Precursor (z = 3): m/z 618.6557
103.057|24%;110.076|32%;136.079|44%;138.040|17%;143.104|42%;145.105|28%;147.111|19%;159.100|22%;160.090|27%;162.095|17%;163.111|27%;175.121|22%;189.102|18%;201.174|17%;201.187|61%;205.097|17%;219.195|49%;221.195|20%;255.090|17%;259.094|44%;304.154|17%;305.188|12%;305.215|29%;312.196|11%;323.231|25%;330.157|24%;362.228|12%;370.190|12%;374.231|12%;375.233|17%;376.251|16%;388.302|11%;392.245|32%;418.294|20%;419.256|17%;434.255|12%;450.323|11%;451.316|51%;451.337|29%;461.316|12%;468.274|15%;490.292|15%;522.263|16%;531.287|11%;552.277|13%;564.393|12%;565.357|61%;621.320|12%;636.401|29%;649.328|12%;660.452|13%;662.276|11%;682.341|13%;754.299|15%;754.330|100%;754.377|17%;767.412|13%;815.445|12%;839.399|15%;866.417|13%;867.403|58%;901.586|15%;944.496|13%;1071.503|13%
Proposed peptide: (itraq8)-SC(cam)SDLFGFANK(itraq8)
Estimated probability: 99%
Modifications: an iTRAQ 8-plex tag on the N-terminus, carbamidomethylation on C2 and an iTRAQ 8-plex tag on K11 | Elemental formula: C68[13C]14H128N20[15N]2O24S | Theoretical neutral mass: 1852.9603 Da | Precursor mass error: -8.1 ppm | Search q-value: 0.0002 | Protein match: Peptidase A1 domain-containing protein (Ahy_A06g027417, A0A445CNK3) | Protein's organism: Arachis hypogaea | Stretches of unproven order: S3-D4, F6-G7
Assigned peaks: y1 +K(itraq8) = 451.32, y2 +N = 565.36, y3 +A = 636.40, b1 +(itraq8)-S = 392.25, b2 +C(cam) = 552.28, b4 +SD = 754.33, b5 +L = 867.40, b7 +FG = 1071.50

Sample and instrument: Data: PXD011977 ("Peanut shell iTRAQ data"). The material is from Arachis hypogaea. Sample conditions: run type: fraction series; material: shell; extract: high-pH reversed-phase peptide fraction; itraq channels: mixed treatment conditions. The proteins had been digested by trypsin. The experiment used TripleTOF 5600 as its mass spectrometer.